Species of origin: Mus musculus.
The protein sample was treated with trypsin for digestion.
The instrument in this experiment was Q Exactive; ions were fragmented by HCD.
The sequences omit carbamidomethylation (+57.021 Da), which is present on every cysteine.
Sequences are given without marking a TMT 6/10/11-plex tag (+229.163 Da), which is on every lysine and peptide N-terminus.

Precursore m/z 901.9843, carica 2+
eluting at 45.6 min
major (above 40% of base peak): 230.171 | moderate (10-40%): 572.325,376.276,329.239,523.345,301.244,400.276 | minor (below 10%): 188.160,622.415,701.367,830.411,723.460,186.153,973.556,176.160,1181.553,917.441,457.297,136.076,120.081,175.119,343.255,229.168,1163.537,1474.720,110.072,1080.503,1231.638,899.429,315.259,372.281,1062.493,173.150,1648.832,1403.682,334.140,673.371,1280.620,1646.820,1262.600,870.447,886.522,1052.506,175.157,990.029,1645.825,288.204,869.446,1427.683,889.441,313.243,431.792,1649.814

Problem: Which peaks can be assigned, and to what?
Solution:
120.081: F immonium
136.076: Y immonium
230.171: cleaved tag
301.244: a_1
329.239: b_1
372.281: a_2
376.276: y_1
400.276: b_2
457.297: b_3
523.345: y_2
572.325: b_4
622.415: y_3
673.371: a_5
701.367: b_5
723.460: y_4
830.411: b_6
886.522: y_5
889.441: a_7
899.429: b_7-H2O
917.441: b_7
973.556: y_6
1052.506: a_8
1062.493: b_8-H2O
1080.503: b_8
1163.537: b_9-H2O
1181.553: b_9
1231.638: y_8
1262.600: b_10-H2O
1280.620: b_10
1403.682: y_10
1427.683: b_11
1474.720: y_11

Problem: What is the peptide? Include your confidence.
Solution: VAGDEESYTVFK
Match confidence: 0.99

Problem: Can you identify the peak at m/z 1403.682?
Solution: m/z 1403.682, ion y_10, the last 10 residues (GDEESYTVFK), charge 1+.